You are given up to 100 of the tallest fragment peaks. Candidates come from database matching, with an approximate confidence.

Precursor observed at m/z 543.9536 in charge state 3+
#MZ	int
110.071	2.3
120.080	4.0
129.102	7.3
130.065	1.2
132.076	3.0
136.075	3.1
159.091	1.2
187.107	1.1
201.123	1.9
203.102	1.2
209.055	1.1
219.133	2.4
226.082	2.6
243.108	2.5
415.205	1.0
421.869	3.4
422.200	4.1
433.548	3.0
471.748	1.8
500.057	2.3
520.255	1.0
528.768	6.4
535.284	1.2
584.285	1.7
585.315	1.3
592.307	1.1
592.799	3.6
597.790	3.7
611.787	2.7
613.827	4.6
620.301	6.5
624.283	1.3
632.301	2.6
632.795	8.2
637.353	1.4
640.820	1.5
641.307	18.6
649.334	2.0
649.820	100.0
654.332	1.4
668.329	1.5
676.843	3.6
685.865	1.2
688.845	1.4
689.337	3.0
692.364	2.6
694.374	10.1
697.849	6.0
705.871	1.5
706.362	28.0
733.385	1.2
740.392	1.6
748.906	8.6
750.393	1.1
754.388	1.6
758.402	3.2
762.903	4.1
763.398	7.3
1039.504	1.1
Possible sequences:
1. NQNIRTWRNDLIS	near certain
Mods: none
Formula: C69H112N24O22
Monoisotopic mass: 1628.8383 Da
Precursor error: +0.4 ppm
Intensity explained: 63%
Backbone bonds with an ion: 8 of 12
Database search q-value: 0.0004
Protein match: Inter-alpha-trypsin inhibitor heavy chain H2 (ITIH2, P19823)
Position in protein: 352-364
Organism: Homo sapiens
Peaks accounted for: imm. W = 159.091, y2-18 = 201.123, y2 = 219.133, b2-17 = 226.082, b2 = 243.108, b8(2+) = 535.284, b9(2+) = 592.307, y10(2+) = 637.353, b10-18(2+) = 640.820, b10-17(2+) = 641.307, b10(2+) = 649.820, y11-17(2+) = 685.865, y11(2+) = 694.374, b11-17(2+) = 697.849, b11(2+) = 706.362, b12-17(2+) = 754.388, y12(2+) = 758.402, b12(2+) = 762.903, b12(2+) 13C = 763.398

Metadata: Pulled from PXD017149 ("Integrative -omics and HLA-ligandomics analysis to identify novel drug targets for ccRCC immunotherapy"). The sample comes from Homo sapiens. Protease: none. Which instrument and fragmentation? LTQ Orbitrap and HCD.